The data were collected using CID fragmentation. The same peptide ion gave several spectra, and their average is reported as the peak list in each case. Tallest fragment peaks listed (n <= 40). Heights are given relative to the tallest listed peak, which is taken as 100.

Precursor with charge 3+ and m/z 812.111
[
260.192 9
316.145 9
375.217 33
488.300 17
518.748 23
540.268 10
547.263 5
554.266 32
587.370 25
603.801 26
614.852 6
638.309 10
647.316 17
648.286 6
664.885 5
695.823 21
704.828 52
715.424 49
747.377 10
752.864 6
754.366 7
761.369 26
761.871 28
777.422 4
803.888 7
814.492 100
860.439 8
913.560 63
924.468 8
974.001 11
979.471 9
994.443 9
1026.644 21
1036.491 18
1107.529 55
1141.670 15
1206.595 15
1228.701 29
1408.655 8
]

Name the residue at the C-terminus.
Lysine [K].

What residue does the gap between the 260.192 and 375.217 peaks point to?
Gap: 115.025 | Match: aspartate (D) | Residue mass: 115.027

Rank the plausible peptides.
1) ILAHPSTGSDGAVSDLVVQVLDLK	99%

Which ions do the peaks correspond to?
260.19 → y2
316.15 → int SDL
375.22 → y3
488.30 → y4
518.75 → b11++
554.27 → b12++
587.37 → y5
603.80 → b13++
614.85 → y11++
638.31 → b14-H2O++
647.32 → b14++
695.82 → b15-H2O++
704.83 → b15++
715.42 → y6
761.37 → b16++
761.87 → b16++ iso1
777.42 → b8
814.49 → y7
860.44 → b18++
913.56 → y8
924.47 → b19++
974.00 → b20++
979.47 → b10
1026.64 → y9
1036.49 → b11
1107.53 → b12
1141.67 → y10
1206.60 → b13
1228.70 → y11
1408.66 → b15

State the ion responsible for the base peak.
At m/z 814.492 the ion is y7, which denotes the last 7 residues (VQVLDLK), charge 1+.

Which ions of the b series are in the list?
b8, b10, b11, b12, b13, b14, b15, b16, b18, b19 and b20.

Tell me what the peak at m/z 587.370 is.
The m/z 587.370 peak is y5, meaning the last 5 residues (VLDLK), charge 1+.

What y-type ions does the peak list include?
y2, y3, y4, y5, y6, y7, y8, y9, y10 and y11.